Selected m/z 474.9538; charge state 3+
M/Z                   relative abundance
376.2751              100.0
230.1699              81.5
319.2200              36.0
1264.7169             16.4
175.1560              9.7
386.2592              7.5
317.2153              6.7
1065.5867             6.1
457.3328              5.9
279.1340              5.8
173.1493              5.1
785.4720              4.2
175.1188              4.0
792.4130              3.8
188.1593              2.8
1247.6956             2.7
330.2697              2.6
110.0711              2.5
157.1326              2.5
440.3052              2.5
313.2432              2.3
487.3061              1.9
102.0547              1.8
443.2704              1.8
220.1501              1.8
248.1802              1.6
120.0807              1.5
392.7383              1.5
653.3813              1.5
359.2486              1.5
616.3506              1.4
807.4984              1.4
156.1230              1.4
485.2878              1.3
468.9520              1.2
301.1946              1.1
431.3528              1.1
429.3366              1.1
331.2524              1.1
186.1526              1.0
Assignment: EK[+229.1629]EQFRK[+229.1629], 80%
Measured neutral mass: 1421.840 Da
Labelled peaks: 376.2751 y1 | 230.1699 whole tag | 487.3061 b2 | 102.0547 a1 | 120.0807 Imm-F | 359.2486 y1-NH3 | 616.3506 b3 | 807.4984 y4 | 468.9520 p-H2O 3+

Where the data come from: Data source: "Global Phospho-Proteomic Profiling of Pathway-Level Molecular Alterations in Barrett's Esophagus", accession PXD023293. Sample species: Homo sapiens. Conditions of this sample: material: esophageal biopsy; multiplexed: Barrett's esophagus, paired adjacent normal and non-Barrett's control biopsies. Cleaved with trypsin. For these measurements the instrument was Q Exactive HF-X. Fragments with a clear isotope pattern were recalculated as singly charged ions.